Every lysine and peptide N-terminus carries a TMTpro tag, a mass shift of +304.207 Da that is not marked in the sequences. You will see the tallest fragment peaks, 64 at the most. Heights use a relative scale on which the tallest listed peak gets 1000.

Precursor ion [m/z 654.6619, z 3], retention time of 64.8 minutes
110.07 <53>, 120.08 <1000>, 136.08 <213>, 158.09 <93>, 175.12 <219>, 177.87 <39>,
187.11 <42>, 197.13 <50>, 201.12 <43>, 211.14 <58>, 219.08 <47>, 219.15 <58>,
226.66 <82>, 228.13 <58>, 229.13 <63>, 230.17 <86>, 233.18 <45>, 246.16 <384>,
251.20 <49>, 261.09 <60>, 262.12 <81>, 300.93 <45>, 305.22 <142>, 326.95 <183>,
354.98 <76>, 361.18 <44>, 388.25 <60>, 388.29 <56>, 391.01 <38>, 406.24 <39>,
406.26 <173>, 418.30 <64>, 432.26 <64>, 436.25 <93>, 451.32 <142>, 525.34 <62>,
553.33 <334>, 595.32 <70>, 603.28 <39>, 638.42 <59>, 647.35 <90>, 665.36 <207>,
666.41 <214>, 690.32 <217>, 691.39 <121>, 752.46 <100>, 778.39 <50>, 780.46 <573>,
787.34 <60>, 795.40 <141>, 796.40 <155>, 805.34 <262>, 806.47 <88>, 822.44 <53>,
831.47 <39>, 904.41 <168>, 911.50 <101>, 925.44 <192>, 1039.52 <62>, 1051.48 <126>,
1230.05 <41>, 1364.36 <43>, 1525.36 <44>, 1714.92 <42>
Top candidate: TFLNMFVDSNQDAR - high
Modifications: only the fixed ones | Precursor mass error: +0.1 ppm | Bonds covered: 12 of 13 | Source protein: Mediator of RNA polymerase II transcription subunit 14 (MED14, O60244) | Residues: 961-974 | Organism: Homo sapiens | Neutral mass: 1960.964 Da
Fragment assignments: imm(F) = 120.08; y1-NH3 = 158.09; y1 = 175.12; internal LN = 228.13; y2-NH3 = 229.13; y2 = 246.16; whole tag = 305.22; y3 = 361.18; b1 = 406.26; a2 = 525.34; b2 = 553.33; y5 = 603.28; a3 = 638.42; b3 = 666.41; y6 = 690.32; a4 = 752.46; b4 = 780.46; y7-H2O = 787.34; y7 = 805.34; y8 = 904.41; b5 = 911.50; y9 = 1051.48

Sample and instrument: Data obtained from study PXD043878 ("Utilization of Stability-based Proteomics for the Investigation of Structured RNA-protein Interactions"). The origin of the sample is Homo sapiens. The sample: strain: LNCaP; material: nuclear lysate. enzyme=trypsin. Spectra from Orbitrap Exploris 480, fragmentation method HCD.